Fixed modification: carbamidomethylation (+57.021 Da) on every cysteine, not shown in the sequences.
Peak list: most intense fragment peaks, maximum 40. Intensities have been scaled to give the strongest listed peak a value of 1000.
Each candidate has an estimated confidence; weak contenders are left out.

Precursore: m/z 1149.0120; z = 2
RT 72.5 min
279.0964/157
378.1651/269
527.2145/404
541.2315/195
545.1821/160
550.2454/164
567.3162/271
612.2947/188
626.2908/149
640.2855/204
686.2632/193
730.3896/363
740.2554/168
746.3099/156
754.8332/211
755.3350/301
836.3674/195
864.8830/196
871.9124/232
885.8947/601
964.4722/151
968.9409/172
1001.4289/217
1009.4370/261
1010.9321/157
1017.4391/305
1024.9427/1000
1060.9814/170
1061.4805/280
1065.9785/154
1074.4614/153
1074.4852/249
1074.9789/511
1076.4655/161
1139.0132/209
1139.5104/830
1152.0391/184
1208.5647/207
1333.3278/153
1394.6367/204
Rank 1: NNKPLYSFEDNADYVYDVM
Estimated probability: 0.99
Monoisotopic mass: 2295.9994 Da | Precursor mass error: +4.4 ppm | Intensity explained: 49% | Cleavages seen: 9 of 18 | Protein's organism: Homo sapiens | Measured neutral mass: 2296.009 Da | Residues whose order the peaks leave open: N1-L5, S7-F8, E9-D10, N11-D13, Y16-D17
Identified fragments: 378.17 [internal DYV], 527.21 [y4], 567.32 [b5], 626.29 [y5], 730.39 [b6], 746.31 [b13-NH3(2+)], 754.83 [b13(2+)], 755.34 [b13(2+) isotope], 836.37 [b14(2+)], 885.89 [b15(2+)], 964.47 [b8], 1024.94 [b17(2+)], 1065.98 [b18-NH3(2+)], 1074.49 [b18(2+)], 1074.98 [b18(2+) isotope], 1208.56 [b10]

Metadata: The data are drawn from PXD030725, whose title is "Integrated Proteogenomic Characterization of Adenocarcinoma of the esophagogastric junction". Derived from Homo sapiens. Sample conditions: material: esophagogastric junction tissue. Protein cleavage by trypsin. These spectra were measured on autoflex.